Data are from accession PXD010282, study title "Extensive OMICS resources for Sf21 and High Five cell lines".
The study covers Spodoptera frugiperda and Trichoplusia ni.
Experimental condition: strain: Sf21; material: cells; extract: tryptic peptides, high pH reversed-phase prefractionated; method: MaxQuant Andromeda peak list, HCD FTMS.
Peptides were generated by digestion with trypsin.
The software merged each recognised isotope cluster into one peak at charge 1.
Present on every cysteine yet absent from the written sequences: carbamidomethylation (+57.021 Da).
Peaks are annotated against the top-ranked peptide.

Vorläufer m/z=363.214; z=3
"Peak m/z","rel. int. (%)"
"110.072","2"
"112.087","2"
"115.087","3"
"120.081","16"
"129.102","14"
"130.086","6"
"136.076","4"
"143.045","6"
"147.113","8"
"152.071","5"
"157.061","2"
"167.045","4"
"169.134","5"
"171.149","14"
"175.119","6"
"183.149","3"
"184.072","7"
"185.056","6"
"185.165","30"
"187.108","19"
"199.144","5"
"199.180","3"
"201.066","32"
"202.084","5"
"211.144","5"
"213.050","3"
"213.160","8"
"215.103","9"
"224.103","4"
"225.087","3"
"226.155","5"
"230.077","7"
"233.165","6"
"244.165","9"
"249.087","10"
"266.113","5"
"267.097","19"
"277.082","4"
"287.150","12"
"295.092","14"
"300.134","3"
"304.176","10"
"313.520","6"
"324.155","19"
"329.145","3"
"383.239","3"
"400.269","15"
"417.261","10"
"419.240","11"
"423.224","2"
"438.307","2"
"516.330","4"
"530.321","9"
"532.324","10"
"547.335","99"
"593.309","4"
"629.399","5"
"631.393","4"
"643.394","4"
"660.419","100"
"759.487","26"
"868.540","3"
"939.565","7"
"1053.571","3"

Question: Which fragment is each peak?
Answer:
m/z 147.11: y1 +K
m/z 244.17: y2 +P
m/z 400.27: y3 +R
m/z 547.34: y4 +F
m/z 660.42: y5 +L
m/z 759.49: y6 +V
m/z 230.08: b2 +ND
m/z 329.15: b3 +V
m/z 129.10: y1-H2O
m/z 130.09: y1-NH3
m/z 226.16: y2-H2O
m/z 383.24: y3-NH3
m/z 643.39: y5-NH3
m/z 213.05: b2-NH3
m/z 202.08: a2
m/z 171.15: int. VV-CO
m/z 185.17: int. VL-CO
m/z 187.11: int. DV-CO
m/z 199.14: int. VV
m/z 213.16: int. VL
m/z 215.10: int. DV
m/z 304.18: int. FR
m/z 417.26: int. LFR
m/z 516.33: int. VLFR
m/z 112.09: immonium R-NH3
m/z 120.08: immonium F

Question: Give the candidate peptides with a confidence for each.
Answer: NDVVLFRPK
Confidence in the match: almost certain